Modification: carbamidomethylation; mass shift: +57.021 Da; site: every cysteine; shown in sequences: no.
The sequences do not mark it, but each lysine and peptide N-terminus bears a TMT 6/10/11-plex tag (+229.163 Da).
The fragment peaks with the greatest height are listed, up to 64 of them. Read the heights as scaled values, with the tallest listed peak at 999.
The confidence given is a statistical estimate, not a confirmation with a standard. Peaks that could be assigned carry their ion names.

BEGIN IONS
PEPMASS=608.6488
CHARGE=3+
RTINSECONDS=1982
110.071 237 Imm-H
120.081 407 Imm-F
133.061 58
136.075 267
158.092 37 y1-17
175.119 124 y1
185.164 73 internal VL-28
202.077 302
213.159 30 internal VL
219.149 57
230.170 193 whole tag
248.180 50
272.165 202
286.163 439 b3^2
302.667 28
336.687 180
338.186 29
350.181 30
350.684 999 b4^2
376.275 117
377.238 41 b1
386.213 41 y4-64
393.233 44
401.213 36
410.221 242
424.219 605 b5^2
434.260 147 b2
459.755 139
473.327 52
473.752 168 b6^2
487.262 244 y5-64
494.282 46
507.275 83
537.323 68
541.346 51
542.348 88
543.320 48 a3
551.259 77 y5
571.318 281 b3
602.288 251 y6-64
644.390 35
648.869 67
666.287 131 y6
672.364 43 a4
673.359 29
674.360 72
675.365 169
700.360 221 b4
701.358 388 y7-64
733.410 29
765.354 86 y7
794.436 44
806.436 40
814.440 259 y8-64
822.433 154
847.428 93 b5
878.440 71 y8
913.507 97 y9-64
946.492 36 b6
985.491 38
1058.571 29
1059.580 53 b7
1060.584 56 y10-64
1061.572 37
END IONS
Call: FGHEFVLVDTAGM[Oxidation]R (99%)
PTMs: oxidation on M13
Molecular formula: C79[13C]4H127N20[15N]O23S
Precursor mass error: +0.4 ppm
Intensity explained: 67%
Bond coverage: 10 of 13
Measured neutral mass: 1822.925 Da
Order not shown by the fragments: T10-M13

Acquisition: Species: Chryseobacterium sp. P567. Sample conditions: strain: WX1; material: cells; time: 24 h; medium: doxycycline degradation medium. Digested with trypsin. Precursors were fragmented using HCD; instrument: Orbitrap Exploris 480.